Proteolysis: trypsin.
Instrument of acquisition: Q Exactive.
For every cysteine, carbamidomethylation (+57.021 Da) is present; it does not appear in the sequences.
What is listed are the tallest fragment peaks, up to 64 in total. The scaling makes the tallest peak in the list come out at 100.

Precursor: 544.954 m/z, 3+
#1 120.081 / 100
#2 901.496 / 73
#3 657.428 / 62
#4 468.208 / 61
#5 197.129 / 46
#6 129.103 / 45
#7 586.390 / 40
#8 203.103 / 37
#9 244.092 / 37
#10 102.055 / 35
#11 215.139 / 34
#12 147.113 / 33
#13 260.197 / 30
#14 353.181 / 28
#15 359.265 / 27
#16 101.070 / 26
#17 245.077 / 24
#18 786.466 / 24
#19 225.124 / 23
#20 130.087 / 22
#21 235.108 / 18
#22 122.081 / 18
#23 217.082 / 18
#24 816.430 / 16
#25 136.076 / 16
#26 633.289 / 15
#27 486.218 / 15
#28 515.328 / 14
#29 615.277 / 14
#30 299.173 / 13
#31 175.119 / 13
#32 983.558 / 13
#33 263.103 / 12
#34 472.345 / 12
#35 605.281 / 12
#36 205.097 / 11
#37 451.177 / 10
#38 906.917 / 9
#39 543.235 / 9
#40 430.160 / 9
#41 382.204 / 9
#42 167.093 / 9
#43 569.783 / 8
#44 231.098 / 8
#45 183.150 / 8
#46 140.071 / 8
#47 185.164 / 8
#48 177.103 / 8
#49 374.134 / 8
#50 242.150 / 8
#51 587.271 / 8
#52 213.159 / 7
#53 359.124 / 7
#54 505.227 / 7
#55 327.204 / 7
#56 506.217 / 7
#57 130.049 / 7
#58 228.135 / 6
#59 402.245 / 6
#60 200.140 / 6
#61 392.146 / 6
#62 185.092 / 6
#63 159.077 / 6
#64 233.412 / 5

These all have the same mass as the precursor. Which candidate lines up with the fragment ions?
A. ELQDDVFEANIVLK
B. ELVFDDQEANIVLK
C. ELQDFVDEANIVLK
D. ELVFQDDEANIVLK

Which one? C, ELQDFVDEANIVLK. The b and y ion matches total 8 for A, 7 for B, 10 for C and 8 for D.

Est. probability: 99%
Interpreted peaks: imm. F = 120.081, y8 = 901.496, y6 = 657.428, b4-H2O = 468.208, y1-H2O = 129.103, y5 = 586.390, int(QD) = 244.092, a1 = 102.055, a2 = 215.139, y1 = 147.113, y2 = 260.197, b3-H2O = 353.181, y3 = 359.265, imm. Q = 101.070, int(DE) = 245.077, y7 = 786.466, b2-H2O = 225.124, y1-NH3 = 130.087, int(DF-CO) = 235.108, int(DE-CO) = 217.082, b5 = 633.289, b4 = 486.218, b5-H2O = 615.277, int(ANI) = 299.173, int(DF) = 263.103, y4 = 472.345, int(IV-CO) = 185.164, int(LQ) = 242.150, int(IV) = 213.159, int(NIV) = 327.204, int(NI) = 228.135, int(NI-CO) = 200.140